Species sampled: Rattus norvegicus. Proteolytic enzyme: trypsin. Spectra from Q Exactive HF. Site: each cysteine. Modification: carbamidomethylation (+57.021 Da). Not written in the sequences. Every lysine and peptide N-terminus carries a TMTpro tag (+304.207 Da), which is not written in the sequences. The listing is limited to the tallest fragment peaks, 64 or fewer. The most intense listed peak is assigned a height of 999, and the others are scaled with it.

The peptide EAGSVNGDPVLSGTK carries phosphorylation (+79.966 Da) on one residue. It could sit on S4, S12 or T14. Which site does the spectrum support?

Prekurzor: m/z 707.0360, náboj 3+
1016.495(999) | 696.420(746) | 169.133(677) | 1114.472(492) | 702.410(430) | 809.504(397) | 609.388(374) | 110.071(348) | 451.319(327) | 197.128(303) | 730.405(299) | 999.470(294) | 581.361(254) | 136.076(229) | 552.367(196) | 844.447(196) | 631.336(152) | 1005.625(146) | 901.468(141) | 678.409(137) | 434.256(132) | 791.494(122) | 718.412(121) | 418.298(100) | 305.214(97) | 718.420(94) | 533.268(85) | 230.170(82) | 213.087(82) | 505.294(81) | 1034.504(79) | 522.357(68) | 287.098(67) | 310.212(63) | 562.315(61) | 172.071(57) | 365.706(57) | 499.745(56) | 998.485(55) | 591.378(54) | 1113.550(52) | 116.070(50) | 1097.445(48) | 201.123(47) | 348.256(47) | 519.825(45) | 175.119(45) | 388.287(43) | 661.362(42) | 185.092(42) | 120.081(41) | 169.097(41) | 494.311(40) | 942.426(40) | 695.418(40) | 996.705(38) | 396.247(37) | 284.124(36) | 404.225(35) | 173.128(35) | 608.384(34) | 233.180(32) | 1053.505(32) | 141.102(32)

Judged by y4 at 696.420, y5 at 809.504 and b8 at 1114.472, the fit is to S4 and not to S12. y4 at 696.420, y5 at 809.504 and b8 at 1114.472 can be matched with the modification on S4, but not with it on T14. The modification sits at S4, so the peptide is EAGS[Phospho]VNGDPVLSGTK.

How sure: almost certain
Annotation:
| m/z | ion |
|---|---|
| 169.133 | int PV-CO |
| 172.071 | int NG |
| 173.128 | int LS-CO |
| 185.092 | int DP-CO |
| 197.128 | int PV |
| 201.123 | int LS |
| 213.087 | int DP |
| 287.098 | int NGD |
| 305.214 | tag ion |
| 310.212 | int PVL |
| 396.247 | y5-H2O 2+ |
| 434.256 | b1 |
| 451.319 | y1 |
| 494.311 | y7-H2O 2+ |
| 505.294 | b2 |
| 552.367 | y2 |
| 562.315 | b3 |
| 591.378 | y3-H2O |
| 609.388 | y3 |
| 631.336 | b4-H3PO4 |
| 678.409 | y4-H2O |
| 696.420 | y4 |
| 730.405 | b5-H3PO4 |
| 791.494 | y5-H2O |
| 809.504 | y5 |
| 844.447 | b6-H3PO4 |
| 901.468 | b7-H3PO4 |
| 942.426 | b6 |
| 1005.625 | y7 |
| 1016.495 | b8-H3PO4 |
| 1097.445 | b8-NH3 |
| 1113.550 | b9-H3PO4 |
| 1114.472 | b8 |